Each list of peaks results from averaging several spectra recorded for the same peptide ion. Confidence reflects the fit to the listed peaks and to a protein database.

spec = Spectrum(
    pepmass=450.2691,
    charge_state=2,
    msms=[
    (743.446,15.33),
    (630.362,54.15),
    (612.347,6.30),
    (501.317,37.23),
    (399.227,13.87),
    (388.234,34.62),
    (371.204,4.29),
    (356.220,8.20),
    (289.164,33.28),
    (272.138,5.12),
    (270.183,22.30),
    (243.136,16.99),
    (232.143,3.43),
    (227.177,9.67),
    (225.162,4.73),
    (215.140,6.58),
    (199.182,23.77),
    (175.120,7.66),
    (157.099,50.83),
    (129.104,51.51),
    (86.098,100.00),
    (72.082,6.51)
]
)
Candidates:
* [+43.0058]-LIELVGGR, probability 0.99
Source protein: PTS system trehalose-specific EIIBC component (treB, P36672)
Location: 13-20
Species: Escherichia coli
Order not fixed by the main ion series: none
Ions assigned:
y1	175.12
y2	232.14
y3	289.16
y4	388.23
y5	501.32
y6	630.36
y7	743.45
b1	157.10
b2	270.18
b3	399.23
y3-NH3	272.14
y4-NH3	371.20
y6-H2O	612.35
a1	129.10
int(IE-CO)	215.14
int(IE)	243.14
int(IEL)	356.22
immonium V	72.08
immonium L/I	86.10

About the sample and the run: Organism of origin: Escherichia coli. Fragmentation by HCD.